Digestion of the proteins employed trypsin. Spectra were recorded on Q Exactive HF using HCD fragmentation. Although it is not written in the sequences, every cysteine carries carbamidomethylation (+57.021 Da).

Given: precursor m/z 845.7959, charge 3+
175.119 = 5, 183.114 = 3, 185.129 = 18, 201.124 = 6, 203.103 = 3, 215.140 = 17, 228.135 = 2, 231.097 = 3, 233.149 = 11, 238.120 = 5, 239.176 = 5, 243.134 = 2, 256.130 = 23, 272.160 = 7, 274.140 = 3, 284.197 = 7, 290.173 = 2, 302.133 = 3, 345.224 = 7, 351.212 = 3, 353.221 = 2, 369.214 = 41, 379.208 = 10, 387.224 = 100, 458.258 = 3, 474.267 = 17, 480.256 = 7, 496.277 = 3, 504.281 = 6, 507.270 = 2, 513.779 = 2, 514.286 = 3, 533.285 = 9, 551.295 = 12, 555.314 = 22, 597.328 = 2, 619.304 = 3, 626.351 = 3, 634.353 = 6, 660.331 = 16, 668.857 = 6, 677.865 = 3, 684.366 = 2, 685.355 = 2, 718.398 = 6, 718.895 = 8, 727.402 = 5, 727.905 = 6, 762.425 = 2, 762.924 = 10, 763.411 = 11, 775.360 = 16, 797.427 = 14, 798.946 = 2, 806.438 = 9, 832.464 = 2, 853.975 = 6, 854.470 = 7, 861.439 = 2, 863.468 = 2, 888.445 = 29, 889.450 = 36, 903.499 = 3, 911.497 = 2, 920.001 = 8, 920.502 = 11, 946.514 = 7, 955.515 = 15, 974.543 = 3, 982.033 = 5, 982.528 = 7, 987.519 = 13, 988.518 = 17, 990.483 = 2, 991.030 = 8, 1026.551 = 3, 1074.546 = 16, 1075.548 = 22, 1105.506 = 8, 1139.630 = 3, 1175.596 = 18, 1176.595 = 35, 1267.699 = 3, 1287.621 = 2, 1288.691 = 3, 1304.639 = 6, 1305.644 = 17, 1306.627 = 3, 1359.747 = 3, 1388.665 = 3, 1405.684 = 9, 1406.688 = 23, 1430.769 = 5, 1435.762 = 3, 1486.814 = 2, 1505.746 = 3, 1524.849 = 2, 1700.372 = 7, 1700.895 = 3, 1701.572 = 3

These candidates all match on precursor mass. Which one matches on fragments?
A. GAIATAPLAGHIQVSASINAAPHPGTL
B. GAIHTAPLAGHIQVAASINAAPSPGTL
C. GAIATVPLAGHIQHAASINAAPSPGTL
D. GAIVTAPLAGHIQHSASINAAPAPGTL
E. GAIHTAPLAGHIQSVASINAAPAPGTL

E

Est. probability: 0.99
Fragment ions: y4 (387.224), y4-H2O (369.214), internal PGT (256.130), y6 (555.314), internal AI (185.129), y2-H2O (215.140), b20 2+ (955.515), b17-H2O 2+ (797.427), b6 (551.295), b19 2+ M+1 (920.502), y2 (233.149), b16 2+ (762.924), b4 (379.208), b6-H2O (533.285), b17 2+ (806.438), b15-NH3 2+ (718.895), b19 2+ (920.001), b21 2+ (991.030), b18-NH3 2+ (854.470), b21-NH3 2+ (982.528), b20-H2O 2+ (946.514), y3-H2O (272.160), b5 (480.256), b15-H2O 2+ (718.398), b13 2+ (634.353), b15 2+ M+1 (727.905), b14-H2O 2+ (668.857), b18-H2O 2+ (853.975), internal SI (201.124), internal PGT-H2O (238.120), b15 2+ (727.402), b21-H2O 2+ (982.033), b12 (1139.630), a4 (351.212), b13 (1267.699), b11 (1026.551), y7 (626.351), b15-H2O (1435.762), b14 2+ (677.865), y5 (458.258), internal SI-H2O (183.114), internal APLA (353.221), b9 (832.464), b16 (1524.849), y3 (290.173), internal IN (228.135), b11 2+ (513.779), b19-NH3 2+ (911.497)